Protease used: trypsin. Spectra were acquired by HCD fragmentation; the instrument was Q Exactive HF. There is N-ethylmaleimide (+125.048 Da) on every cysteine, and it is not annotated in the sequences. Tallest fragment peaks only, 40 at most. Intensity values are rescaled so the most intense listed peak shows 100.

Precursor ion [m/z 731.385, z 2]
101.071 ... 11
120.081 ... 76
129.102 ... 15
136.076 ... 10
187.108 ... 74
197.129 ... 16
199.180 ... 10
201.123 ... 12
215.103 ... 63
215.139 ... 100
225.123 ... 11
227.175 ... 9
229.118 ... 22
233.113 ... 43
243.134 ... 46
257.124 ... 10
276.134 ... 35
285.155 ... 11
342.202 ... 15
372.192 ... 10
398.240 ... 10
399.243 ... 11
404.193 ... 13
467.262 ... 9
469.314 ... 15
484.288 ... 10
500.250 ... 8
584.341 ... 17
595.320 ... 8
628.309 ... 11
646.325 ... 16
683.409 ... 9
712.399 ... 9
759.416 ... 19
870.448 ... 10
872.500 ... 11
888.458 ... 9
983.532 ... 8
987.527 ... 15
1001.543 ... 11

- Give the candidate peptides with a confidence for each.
  EIFQQK[GG]LIDVD [confident]

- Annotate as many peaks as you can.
  immonium Q: 101.07
immonium F: 120.08
int. LI-CO: 199.18
int. ID-CO: 201.12
y2-H2O: 215.10
a2: 215.14
b2-H2O: 225.12
int. LI: 227.18
int. ID: 229.12
y2: 233.11
b2: 243.13
int. QQ: 257.12
int. FQ: 276.13
int. LID: 342.20
b3-H2O: 372.19
int. FQQ: 404.19
int. K[GG]LI: 469.31
int. QK[GG]L: 484.29
b4-H2O: 500.25
int. K[GG]LID: 584.34
b5-H2O: 628.31
b5: 646.33
b6-H2O: 870.45
b6: 888.46
b7-H2O: 983.53
b7: 1001.54